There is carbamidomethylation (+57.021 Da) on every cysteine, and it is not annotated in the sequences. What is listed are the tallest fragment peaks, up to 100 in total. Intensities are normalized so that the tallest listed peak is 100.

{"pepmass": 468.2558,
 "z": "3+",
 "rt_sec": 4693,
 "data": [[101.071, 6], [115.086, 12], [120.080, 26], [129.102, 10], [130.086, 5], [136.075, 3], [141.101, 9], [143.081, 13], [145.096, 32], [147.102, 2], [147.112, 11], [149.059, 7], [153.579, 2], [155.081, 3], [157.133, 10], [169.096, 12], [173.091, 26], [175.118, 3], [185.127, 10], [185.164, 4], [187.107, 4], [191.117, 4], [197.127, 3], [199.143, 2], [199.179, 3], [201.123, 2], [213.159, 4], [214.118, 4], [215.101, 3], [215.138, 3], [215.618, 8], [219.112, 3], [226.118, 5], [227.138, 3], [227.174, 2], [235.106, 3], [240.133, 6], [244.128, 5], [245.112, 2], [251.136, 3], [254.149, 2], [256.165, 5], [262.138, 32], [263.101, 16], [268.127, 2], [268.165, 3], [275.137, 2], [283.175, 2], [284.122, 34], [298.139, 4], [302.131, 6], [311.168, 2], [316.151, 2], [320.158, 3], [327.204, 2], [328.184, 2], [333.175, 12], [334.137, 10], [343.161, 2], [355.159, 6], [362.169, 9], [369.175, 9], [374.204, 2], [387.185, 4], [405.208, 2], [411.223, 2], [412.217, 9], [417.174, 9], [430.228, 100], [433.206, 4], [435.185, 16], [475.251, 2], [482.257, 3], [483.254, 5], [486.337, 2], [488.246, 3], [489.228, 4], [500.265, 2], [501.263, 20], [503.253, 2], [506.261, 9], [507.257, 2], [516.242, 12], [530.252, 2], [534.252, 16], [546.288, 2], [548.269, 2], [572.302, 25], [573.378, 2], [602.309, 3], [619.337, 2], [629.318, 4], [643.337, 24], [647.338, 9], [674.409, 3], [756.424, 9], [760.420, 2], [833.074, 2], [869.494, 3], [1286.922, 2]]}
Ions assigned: 147.112 y1 +K | 262.138 y2 +D | 333.175 y3 +A | 430.228 y4 +P | 215.618 y4 2+ | 501.263 y5 +A | 251.136 y5 2+ | 572.302 y6 +A | 643.337 y7 +A | 756.424 y8 +L | 173.091 b2 +TA | 320.158 b3 +F | 435.185 b4 +D | 534.252 b5 +V | 647.338 b6 +I | 760.420 b7 +L | 129.102 y1-H2O | 130.086 y1-NH3 | 244.128 y2-H2O | 245.112 y2-NH3 | 316.151 y3-NH3 | 412.217 y4-H2O | 483.254 y5-H2O | 155.081 b2-H2O | 417.174 b4-H2O | 516.242 b5-H2O | 145.096 a2 | 506.261 a5 | 619.337 a6 | 115.086 int AA-CO | 141.101 int AP-CO | 143.081 int AA | 157.133 int LA-CO | 169.096 int AP | 185.127 int LA | 185.164 int VI-CO | 187.107 int DV-CO | 191.117 int AF-CO | 199.179 int IL-CO | 213.159 int VI | 214.118 int AAA | 215.101 int DV | 219.112 int AF | 227.174 int IL | 235.106 int FD-CO | 240.133 int AAP | 256.165 int LAA | 263.101 int FD | 284.122 int PAD | 311.168 int AAAP | 328.184 int DVI | 334.137 int AFD | 355.159 int APAD | 362.169 int FDV | 433.206 int AFDV | 475.251 int FDVI | 120.080 imm F
Best candidate: TAFDVILAAAPADK - almost certain, 99%
Modified residues: none; Molecular formula: C64H103N15O20; Calculated monoisotopic mass: 1401.7504 Da; Precursor mass error: -3.4 ppm; Matched intensity: 84%; Backbone bonds with an ion: 12 of 13; Species: Nitrospira moscoviensis; Observed mass: 1401.746 Da

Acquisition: Organism(s): Nitrospira moscoviensis. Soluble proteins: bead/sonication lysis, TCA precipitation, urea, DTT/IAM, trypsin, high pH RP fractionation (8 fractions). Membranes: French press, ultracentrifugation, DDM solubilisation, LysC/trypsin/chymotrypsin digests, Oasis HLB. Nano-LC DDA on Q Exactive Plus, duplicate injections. Conditions of this sample: run type: fraction series; strain: M-1; genome: NZ_CP011801.1; material: cells; medium: NOB mineral salts medium with nitrite; setting: membrane bioreactor, steady state; extract: soluble protein fraction, high pH reversed-phase fractionated; fraction: high pH fraction 6. Enzyme: trypsin.